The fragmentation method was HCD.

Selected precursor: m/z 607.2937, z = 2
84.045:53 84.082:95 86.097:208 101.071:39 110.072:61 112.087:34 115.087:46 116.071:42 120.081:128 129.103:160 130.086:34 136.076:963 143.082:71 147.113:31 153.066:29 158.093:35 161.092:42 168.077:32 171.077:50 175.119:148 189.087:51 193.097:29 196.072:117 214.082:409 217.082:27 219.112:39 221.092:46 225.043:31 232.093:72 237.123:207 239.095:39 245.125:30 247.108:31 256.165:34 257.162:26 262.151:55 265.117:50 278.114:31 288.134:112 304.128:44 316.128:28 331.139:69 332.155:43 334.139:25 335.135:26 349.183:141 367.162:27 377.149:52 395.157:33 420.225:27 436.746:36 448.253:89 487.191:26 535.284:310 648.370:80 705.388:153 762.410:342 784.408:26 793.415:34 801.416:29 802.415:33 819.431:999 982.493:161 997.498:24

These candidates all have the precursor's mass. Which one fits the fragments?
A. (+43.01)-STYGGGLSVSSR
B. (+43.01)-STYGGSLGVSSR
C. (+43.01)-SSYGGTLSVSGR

Option A. Matched b and y ions by option: 12 for A, 10 for B and 1 for C.

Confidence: secure, 99%
Ion assignments: 86.097 imm. L/I; 112.087 imm. R-NH3; 136.076 imm. Y; 158.093 y1-NH3; 175.119 y1; 193.097 int YG-CO; 214.082 b2-H2O; 221.092 int YG; 232.093 b2; 237.123 int TY-CO; 245.125 y2-NH3; 247.108 int TY-H2O; 262.151 y2; 265.117 int TY; 278.114 int YGG; 332.155 y3-NH3; 335.135 int YGGG; 349.183 y3; 367.162 a3; 377.149 b3-H2O; 395.157 b3; 448.253 y4; 535.284 y5; 648.370 y6; 705.388 y7; 762.410 y8; 801.416 y9-H2O; 819.431 y9; 982.493 y10